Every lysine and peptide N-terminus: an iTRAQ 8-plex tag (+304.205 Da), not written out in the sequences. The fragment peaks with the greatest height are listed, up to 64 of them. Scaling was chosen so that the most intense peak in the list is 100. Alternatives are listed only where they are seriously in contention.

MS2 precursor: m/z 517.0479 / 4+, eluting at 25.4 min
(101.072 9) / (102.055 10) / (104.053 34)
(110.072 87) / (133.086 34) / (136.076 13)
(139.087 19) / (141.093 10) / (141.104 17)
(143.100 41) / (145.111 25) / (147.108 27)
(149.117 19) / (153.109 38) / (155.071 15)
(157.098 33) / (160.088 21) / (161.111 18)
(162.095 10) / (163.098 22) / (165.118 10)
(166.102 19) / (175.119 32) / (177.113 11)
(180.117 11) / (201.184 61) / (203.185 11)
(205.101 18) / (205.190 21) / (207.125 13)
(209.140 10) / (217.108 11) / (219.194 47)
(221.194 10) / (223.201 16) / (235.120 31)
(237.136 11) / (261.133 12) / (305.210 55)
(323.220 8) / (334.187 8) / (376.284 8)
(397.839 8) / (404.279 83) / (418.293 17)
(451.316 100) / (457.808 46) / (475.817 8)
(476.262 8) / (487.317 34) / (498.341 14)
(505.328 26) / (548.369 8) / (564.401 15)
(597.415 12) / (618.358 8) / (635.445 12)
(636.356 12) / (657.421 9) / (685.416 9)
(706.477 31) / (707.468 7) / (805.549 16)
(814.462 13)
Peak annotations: y1 +K = 451.316; y2 +I = 564.401; y3 +A = 635.445; y4 +A = 706.477; y5 +V = 805.549; b1 +V = 404.279; b2 +T = 505.328; b2-18 = 487.317; b3-18 = 618.358; a1 = 376.284; int PHV = 334.187; int PHVAA = 476.262; Imm-E = 102.055; Imm-M = 104.053; Imm-H = 110.072; tag ion = 305.210
ID: VTMFENPHVAAIK
ID confidence: firm, 99%
Runners-up: -
Mods: only the fixed ones
Elemental formula: C80[13C]14H153N23[15N]2O24S
Explained intensity: 37%
Bonds covered: 7 of 12
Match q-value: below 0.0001
Observed mass: 2064.162 Da

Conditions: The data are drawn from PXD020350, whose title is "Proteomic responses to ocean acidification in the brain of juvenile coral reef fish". Taxon: Acanthochromis polyacanthus. The sample: material: whole brain; time: juvenile, 5 weeks old; extract: protein, tryptic peptides, SCX fractionated; mixed channels: control and elevated CO2 (short-term, long-term, inter-generational) for sensitive and tolerant parental phenotypes. Digestion of the proteins employed trypsin. Analysis was carried out on Q Exactive HF.